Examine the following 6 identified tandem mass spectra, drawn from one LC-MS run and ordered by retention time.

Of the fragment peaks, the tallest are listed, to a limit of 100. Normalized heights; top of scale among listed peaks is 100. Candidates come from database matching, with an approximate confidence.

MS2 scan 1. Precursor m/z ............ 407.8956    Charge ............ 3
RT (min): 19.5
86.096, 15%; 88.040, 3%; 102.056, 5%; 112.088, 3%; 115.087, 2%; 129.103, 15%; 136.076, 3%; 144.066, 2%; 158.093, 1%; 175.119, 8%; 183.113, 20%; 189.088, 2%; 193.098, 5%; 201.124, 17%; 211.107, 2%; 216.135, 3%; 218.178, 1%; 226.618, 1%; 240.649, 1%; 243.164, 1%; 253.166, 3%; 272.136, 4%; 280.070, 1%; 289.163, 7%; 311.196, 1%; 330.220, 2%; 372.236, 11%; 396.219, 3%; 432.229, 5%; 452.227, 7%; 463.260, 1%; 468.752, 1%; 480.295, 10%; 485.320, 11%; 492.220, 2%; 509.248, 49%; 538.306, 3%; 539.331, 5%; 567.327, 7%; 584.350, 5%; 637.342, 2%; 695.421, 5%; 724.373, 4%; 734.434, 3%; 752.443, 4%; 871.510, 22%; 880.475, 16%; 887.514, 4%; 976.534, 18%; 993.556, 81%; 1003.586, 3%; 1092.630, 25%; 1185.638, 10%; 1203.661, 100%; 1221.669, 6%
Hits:
* EVLRSKGYNR, secure
Molecular formula: C52H88N18O16 | Monoisotopic mass: 1220.6626 Da | Backbone bonds with an ion: 9 of 9 | Source protein: Serine/threonine-protein kinase D3 (PRKD3, O94806) | Location: 746-755
Annotation: 175.119 = y1, 289.163 = y2, 452.227 = y3, 226.618 = y3 2+, 509.248 = y4, 637.342 = y5, 724.373 = y6, 880.475 = y7, 993.556 = y8, 1092.630 = y9, 158.093 = y1-NH3, 272.136 = y2-NH3, 492.220 = y4-NH3, 432.229 = y7-NH3 2+, 976.534 = y8-NH3, 538.306 = y9-NH3 2+, 211.107 = b2-H2O, 480.295 = b4-H2O, 240.649 = b4-H2O 2+, 567.327 = b5-H2O, 695.421 = b6-H2O, 752.443 = b7-H2O, 102.056 = a1, 201.124 = a2, 1221.669 = p, 216.135 = SK internal, 372.236 = RSK internal, 485.320 = LRSK internal, 86.096 = imm L/I, 112.088 = imm R-NH3, 136.076 = imm Y

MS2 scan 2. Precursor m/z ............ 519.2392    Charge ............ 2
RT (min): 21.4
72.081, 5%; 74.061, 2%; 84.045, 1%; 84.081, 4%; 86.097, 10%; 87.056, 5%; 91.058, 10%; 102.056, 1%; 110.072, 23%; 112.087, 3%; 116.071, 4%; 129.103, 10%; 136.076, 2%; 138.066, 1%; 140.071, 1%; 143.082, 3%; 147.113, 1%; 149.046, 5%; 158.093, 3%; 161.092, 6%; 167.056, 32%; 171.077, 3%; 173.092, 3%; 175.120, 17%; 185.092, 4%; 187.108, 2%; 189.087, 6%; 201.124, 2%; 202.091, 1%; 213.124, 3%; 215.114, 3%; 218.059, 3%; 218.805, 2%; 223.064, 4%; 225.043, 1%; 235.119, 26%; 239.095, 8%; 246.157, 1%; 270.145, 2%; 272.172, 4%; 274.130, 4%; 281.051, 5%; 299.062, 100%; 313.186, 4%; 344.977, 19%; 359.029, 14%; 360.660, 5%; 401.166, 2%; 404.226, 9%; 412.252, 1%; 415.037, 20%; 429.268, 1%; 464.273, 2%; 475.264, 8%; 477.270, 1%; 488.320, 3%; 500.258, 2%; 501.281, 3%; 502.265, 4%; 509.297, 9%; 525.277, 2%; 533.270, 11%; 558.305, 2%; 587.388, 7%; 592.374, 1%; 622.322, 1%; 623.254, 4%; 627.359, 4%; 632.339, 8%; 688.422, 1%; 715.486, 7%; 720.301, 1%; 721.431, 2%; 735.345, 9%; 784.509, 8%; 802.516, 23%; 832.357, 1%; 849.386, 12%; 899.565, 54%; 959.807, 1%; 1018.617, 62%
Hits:
* STNCVEGTAR, probable
Molecular formula: C39H68N14O17S | Monoisotopic mass: 1036.4608 Da | Backbone bonds with an ion: 7 of 9
Annotation: 175.120 = y1, 246.157 = y2, 404.226 = y4, 533.270 = y5, 632.339 = y6, 735.345 = y7, 849.386 = y8, 189.087 = b2, 158.093 = y1-NH3, 832.357 = y8-NH3, 171.077 = b2-H2O, 161.092 = a2, 72.081 = imm V, 74.061 = imm T, 84.045 = imm E-H2O, 87.056 = imm N, 102.056 = imm E, 112.087 = imm R-NH3
Probably mixed in: HPSKVVITR/2 at m/z 518.82, with 235.119 = b2, 488.320 = y4, 587.388 = y5, 715.486 = y6, 802.516 = y7, 899.565 = y8

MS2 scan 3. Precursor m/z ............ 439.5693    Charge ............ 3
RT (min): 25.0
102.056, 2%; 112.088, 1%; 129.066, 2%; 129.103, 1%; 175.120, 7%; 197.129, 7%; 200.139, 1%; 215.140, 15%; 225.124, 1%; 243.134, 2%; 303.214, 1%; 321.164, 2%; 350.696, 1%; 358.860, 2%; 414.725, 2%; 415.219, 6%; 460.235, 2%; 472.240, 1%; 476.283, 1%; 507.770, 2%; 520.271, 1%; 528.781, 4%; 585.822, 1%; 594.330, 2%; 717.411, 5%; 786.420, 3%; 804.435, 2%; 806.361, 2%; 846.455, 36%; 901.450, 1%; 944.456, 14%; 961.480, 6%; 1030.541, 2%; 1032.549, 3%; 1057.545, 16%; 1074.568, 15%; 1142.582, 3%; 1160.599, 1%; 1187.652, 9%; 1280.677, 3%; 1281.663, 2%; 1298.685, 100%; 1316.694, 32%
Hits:
* EIIDERTRER, secure
Molecular formula: C53H93N19O20 | Monoisotopic mass: 1315.6844 Da | Backbone bonds with an ion: 6 of 9 | Source protein: DNA (cytosine-5)-methyltransferase 3A (DNMT3A, Q9Y6K1) | Location: 469-478
Annotation: 175.120 = y1, 717.411 = y5, 846.455 = y6, 961.480 = y7, 321.164 = y7 3+, 1074.568 = y8, 358.860 = y8 3+, 1187.652 = y9, 594.330 = y9 2+, 243.134 = b2, 1142.582 = b9, 350.696 = y5-NH3 2+, 414.725 = y6-H2O 2+, 415.219 = y6-NH3 2+, 944.456 = y7-NH3, 472.240 = y7-H2O 2+, 1057.545 = y8-NH3, 528.781 = y8-H2O 2+, 585.822 = y9-NH3 2+, 225.124 = b2-H2O, 102.056 = a1, 215.140 = a2, 1316.694 = p, 112.088 = imm R-NH3

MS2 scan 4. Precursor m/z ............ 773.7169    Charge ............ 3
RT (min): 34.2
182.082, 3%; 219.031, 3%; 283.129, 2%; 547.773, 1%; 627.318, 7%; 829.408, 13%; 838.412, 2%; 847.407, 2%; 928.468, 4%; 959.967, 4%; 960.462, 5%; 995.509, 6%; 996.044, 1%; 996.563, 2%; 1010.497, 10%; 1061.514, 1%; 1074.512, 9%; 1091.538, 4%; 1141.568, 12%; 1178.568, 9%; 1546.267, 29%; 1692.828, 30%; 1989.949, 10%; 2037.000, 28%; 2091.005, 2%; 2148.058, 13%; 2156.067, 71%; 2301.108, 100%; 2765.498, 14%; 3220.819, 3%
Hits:
* GPGTASRPSSSRSYVTTSTRTY, probable
Molecular formula: C96H155N31O36 | Monoisotopic mass: 2318.1251 Da | Backbone bonds with an ion: 8 of 21 | Source protein: Vimentin (VIM, P08670) | Location: 17-38
Annotation: 182.082 = y1, 283.129 = y2, 829.408 = y7, 928.468 = y8, 1091.538 = y9, 1178.568 = y10, 627.318 = b7, 1141.568 = b12, 1692.828 = b17, 2037.000 = b20, 1074.512 = y9-NH3, 959.967 = y17-NH3 2+, 1989.949 = y18-NH3, 2091.005 = y19-NH3, 2148.058 = y20-NH3, 838.412 = b17-NH3 2+, 1010.497 = b20-NH3 2+, 960.462 = y17-NH3 2+ isotope

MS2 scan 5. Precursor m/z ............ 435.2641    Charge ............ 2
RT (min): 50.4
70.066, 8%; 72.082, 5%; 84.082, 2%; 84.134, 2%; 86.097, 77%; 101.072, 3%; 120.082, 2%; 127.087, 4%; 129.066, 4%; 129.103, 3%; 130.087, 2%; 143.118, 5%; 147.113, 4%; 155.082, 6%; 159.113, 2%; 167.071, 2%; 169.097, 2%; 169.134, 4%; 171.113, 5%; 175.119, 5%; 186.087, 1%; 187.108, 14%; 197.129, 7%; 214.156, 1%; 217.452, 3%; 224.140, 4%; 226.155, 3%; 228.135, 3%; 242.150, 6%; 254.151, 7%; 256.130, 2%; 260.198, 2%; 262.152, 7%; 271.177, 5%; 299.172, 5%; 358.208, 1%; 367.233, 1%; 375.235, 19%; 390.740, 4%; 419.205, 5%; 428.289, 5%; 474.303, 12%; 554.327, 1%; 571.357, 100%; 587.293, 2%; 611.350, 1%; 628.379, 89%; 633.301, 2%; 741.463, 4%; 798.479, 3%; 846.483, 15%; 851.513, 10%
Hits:
* AGLGPVISR, secure
Molecular formula: C38H68N12O11 | Monoisotopic mass: 868.5131 Da | Backbone bonds with an ion: 8 of 8 | Source protein: Ribosomal RNA-processing protein 8 (RRP8, O43159) | Location: 15-23
Annotation: 175.119 = y1, 262.152 = y2, 375.235 = y3, 474.303 = y4, 571.357 = y5, 628.379 = y6, 741.463 = y7, 798.479 = y8, 129.066 = b2, 242.150 = b3, 299.172 = b4, 358.208 = y3-NH3, 554.327 = y5-NH3, 611.350 = y6-NH3, 390.740 = y8-H2O 2+, 224.140 = b3-H2O, 101.072 = a2, 214.156 = a3, 271.177 = a4, 127.087 = GP-CO internal, 143.118 = GL-CO internal, 155.082 = GP internal, 169.134 = PV-CO internal, 171.113 = GL internal, 197.129 = PV internal, 228.135 = GLG internal, 254.151 = GPV internal, 367.233 = LGPV internal, 70.066 = imm P, 72.082 = imm V, 86.097 = imm L/I

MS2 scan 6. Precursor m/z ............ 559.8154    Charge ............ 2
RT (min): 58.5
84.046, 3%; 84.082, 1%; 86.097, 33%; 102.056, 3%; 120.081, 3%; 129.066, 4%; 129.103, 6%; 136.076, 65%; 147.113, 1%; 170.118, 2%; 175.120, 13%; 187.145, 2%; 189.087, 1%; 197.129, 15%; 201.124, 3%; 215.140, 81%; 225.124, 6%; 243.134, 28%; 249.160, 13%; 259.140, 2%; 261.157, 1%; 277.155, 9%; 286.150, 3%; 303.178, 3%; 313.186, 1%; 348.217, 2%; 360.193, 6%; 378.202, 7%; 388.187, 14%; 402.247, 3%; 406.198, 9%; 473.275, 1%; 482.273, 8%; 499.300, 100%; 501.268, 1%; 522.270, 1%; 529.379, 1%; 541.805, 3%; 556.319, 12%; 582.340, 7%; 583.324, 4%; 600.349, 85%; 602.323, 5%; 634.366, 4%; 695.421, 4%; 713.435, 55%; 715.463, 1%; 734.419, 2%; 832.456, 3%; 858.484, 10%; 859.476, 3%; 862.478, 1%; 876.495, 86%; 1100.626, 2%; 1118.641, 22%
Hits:
* EIYLTPVQR, secure
Molecular formula: C51H83N13O15 | Monoisotopic mass: 1117.6132 Da | Backbone bonds with an ion: 7 of 8 | Source protein: C-Jun-amino-terminal kinase-interacting protein 1 (MAPK8IP1, Q9UQF2) | Location: 280-288
Annotation: 175.120 = y1, 303.178 = y2, 402.247 = y3, 499.300 = y4, 600.349 = y5, 713.435 = y6, 876.495 = y7, 243.134 = b2, 406.198 = b3, 286.150 = y2-NH3, 482.273 = y4-NH3, 582.340 = y5-H2O, 583.324 = y5-NH3, 695.421 = y6-H2O, 348.217 = y6-H2O 2+, 858.484 = y7-H2O, 859.476 = y7-NH3, 225.124 = b2-H2O, 388.187 = b3-H2O, 501.268 = b4-H2O, 602.323 = b5-H2O, 102.056 = a1, 215.140 = a2, 378.202 = a3, 197.129 = PV internal, 249.160 = IY-CO internal, 277.155 = IY internal, 84.046 = imm E-H2O, 86.097 = imm L/I, 136.076 = imm Y

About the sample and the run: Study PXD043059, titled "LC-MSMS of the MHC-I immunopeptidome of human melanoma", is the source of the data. The analysed material came from Homo sapiens. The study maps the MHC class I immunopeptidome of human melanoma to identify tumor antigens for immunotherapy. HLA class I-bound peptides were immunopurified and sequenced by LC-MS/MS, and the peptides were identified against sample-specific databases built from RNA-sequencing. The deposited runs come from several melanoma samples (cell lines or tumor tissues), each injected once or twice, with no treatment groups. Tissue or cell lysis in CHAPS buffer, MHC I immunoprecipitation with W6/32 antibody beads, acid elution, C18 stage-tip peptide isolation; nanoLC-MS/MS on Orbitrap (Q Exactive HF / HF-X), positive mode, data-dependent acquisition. The sample: extract: MHC class I immunoprecipitated peptides. A protease was not used on the sample before the peptides were measured.